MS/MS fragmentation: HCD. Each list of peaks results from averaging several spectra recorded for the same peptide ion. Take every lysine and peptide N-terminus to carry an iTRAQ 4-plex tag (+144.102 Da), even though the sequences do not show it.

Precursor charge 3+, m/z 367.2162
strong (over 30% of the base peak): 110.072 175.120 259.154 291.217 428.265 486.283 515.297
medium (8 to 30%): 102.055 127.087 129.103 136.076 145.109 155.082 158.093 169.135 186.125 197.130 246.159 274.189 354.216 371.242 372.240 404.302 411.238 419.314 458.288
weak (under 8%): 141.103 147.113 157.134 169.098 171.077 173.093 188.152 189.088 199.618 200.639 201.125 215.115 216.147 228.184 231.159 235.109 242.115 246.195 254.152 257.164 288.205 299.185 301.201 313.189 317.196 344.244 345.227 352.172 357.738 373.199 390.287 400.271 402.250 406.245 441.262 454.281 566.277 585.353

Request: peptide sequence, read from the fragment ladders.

Precursor: m/z 367.2162; charge: 3+; neutral mass: 1098.627 Da.

y ladder (C-terminus first), start = water + proton (19.018):
y1 175.120: +156.102 = R
y2 274.189: +99.069 = V
y3 371.242: +97.053 = P
y4 428.265: +57.023 = G
y5 515.297: +87.032 = S
Remaining mass between the last y ion and MH+: 584.34 = a gap, not read here

Series: b; read from: N-terminus; start: a proton (1.007):
b1 259.154: +258.147 = N with the terminal +144.10
b2 372.240: +113.086 = L/I
b3 486.283: +114.043 = N
b4 585.353: +99.070 = V

Record: peptide NLNVSGPVR, matched; mass 1098.627 Da, calculated. The mass differences alone cannot distinguish L from I.

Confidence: confident, 99%
Explained peaks:
  175.12 y1 +R
  274.19 y2 +V
  371.24 y3 +P
  186.13 y3^2
  428.27 y4 +G
  515.30 y5 +S
  259.15 b1 +N
  372.24 b2 +L
  486.28 b3 +N
  585.35 b4 +V
  158.09 y1-17
  257.16 y2-17
  411.24 y4-17
  231.16 a1
  344.24 a2
  458.29 a3
  127.09 GP-28 internal
  155.08 GP internal
  169.14 PV-28 internal
  197.13 PV internal
  242.12 SGP internal
  254.15 GPV internal
  145.11 whole tag